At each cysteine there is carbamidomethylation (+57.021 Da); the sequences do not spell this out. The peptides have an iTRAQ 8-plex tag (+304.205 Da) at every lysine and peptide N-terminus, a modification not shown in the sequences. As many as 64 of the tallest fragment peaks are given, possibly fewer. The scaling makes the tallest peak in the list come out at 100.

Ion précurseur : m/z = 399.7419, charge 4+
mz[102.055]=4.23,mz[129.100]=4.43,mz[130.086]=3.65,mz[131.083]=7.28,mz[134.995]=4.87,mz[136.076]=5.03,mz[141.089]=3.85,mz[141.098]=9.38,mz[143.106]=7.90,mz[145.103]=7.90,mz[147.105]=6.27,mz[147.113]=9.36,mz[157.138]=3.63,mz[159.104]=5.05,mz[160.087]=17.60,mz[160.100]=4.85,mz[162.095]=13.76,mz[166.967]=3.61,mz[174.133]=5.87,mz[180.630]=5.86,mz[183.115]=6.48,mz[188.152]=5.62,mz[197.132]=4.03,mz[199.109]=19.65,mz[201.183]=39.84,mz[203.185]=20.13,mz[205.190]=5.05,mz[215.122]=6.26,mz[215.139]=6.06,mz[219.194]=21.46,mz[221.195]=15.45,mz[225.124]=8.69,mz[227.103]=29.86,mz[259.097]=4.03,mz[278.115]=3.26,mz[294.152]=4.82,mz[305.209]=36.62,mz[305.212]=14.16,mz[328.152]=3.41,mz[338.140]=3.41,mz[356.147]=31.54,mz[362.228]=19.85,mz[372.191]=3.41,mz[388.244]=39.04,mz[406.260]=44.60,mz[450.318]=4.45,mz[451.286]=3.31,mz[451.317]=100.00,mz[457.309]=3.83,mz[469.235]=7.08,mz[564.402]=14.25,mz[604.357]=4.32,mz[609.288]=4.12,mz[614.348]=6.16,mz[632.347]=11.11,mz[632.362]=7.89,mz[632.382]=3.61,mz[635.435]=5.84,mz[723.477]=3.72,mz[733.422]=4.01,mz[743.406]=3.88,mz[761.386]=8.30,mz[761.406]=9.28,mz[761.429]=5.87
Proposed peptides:
#1 TPEELSAIK (prob. 0.99)
Chemical formula: C57[13C]14H122N16[15N]2O22 | Calculated monoisotopic mass: 1594.9391 Da | Error: -0.4 ppm | Share of listed intensity explained: 33% | Bonds covered: 6 of 8 | Source protein: Annexin A5 (Anxa5, P48036) | Location: 116-124 | Species: Mus musculus | Measured neutral mass: 1594.938 Da | Order not shown by the fragments: P2-E3, L5-S6
Explained peaks:
* 451.317 = y1+
* 564.402 = y2+
* 635.435 = y3+
* 406.260 = b1+
* 632.362 = b3+
* 761.406 = b4+
* 614.348 = b3-H2O+
* 604.357 = a3+
* 356.147 = internal PEE
* 102.055 = E immonium
* 305.212 = cleaved tag

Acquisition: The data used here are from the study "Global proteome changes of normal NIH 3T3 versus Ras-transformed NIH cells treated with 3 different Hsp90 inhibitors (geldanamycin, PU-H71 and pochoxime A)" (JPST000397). Sample: Mus musculus. Sample conditions: material: cultured fibroblast cells; time: 24 h treatment; medium: DMEM with 10% fetal bovine serum; mixed in run: normal NIH-3T3 and Ras-transformed NIH-3T3 cells treated with vehicle (DMSO), geldanamycin, PU-H71 or pochoxime A. The proteins were cleaved with trypsin. Spectra from TripleTOF 5600.